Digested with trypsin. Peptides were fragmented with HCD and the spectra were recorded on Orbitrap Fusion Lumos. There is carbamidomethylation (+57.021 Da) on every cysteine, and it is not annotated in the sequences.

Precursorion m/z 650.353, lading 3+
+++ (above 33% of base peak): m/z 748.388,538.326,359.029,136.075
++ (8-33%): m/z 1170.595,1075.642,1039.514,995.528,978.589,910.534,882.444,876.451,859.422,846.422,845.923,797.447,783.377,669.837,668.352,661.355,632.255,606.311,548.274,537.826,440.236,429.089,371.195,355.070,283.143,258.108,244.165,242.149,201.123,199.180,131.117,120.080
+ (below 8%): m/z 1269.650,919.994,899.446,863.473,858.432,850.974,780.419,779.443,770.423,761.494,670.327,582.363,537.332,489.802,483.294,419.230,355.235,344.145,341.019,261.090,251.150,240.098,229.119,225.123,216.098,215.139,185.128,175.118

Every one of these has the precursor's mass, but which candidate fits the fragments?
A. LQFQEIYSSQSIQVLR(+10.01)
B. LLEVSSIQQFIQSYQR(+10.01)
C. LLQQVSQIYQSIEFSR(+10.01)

Option: C; peptide: LLQQVSQIYQSIEFSR(+10.01). Matched fragment ions of the b and y series: 2 for A, 1 for B and 12 for C.

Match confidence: 98%
Peak annotations: 185.128 y1, 419.230 y3, 548.274 y4, 661.355 y5, 748.388 y6, 876.451 y7, 1039.514 y8, 355.235 b3, 483.294 b4, 582.363 b5, 797.447 b7, 910.534 b8, 858.432 y7-H2O, 859.422 y7-NH3, 779.443 b7-H2O, 780.419 b7-NH3, 199.180 a2, 120.080 immonium F, 136.075 immonium Y